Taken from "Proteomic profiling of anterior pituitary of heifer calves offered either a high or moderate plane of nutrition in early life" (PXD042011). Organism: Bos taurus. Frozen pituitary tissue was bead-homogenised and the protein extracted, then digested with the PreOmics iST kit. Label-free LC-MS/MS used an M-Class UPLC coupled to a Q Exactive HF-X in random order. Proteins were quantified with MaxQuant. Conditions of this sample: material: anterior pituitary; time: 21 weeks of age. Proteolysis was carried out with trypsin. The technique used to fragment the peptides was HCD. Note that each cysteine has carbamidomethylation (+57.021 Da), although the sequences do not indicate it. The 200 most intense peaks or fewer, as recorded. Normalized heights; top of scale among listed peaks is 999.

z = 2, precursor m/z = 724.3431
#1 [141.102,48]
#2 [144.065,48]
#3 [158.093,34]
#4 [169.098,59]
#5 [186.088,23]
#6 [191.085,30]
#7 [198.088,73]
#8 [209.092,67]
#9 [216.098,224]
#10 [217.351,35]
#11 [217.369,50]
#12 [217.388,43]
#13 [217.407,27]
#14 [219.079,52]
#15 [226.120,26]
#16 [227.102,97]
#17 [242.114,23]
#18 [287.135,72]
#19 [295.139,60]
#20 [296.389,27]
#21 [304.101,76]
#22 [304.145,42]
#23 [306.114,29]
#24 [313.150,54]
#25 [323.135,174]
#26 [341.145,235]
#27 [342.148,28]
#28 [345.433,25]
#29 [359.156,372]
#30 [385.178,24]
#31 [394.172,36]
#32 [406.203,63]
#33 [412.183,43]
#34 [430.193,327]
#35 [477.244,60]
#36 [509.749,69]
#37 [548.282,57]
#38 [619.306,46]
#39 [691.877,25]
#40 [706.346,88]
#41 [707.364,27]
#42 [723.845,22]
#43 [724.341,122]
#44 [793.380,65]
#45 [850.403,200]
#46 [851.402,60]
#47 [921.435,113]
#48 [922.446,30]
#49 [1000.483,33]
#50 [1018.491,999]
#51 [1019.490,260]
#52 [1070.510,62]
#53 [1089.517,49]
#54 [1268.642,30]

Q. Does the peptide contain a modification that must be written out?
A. Yes. Mods: acetylation on the N-terminus.

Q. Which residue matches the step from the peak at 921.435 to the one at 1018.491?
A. Here the gap is 97.056, a match for proline (P) with its residue mass of 97.053.

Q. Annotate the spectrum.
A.
internal AP-CO: 141.102
b1: 144.065
y1-NH3: 158.093
internal AP: 169.098
internal NA: 186.088
internal TN-H2O: 198.088
internal TN: 216.098
internal PAG: 226.120
b2-H2O: 227.102
internal TNA: 287.135
internal PAGS: 313.150
b3-H2O: 341.145
b3-H2O M+1: 342.148
b3: 359.156
y4: 406.203
b4-H2O: 412.183
b4: 430.193
y5: 477.244
y12^2+: 509.749
y6: 548.282
y8: 706.346
precursor^2+: 724.341
y9: 793.380
y10: 850.403
y10 M+1: 851.402
y11: 921.435
y11 M+1: 922.446
y12-H2O: 1000.483
y12: 1018.491
y12 M+1: 1019.490
y13: 1089.517

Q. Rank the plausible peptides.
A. [Acetyl]-TTNAPAGSSAAAGSSR
Confidence in the match: very strong
Other contenders: none close

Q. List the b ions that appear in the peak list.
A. b1, b3 and b4.

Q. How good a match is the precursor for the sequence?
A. Calculated m/z 724.3422 implies an error of +1.2 ppm.

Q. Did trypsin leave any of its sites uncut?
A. Zero.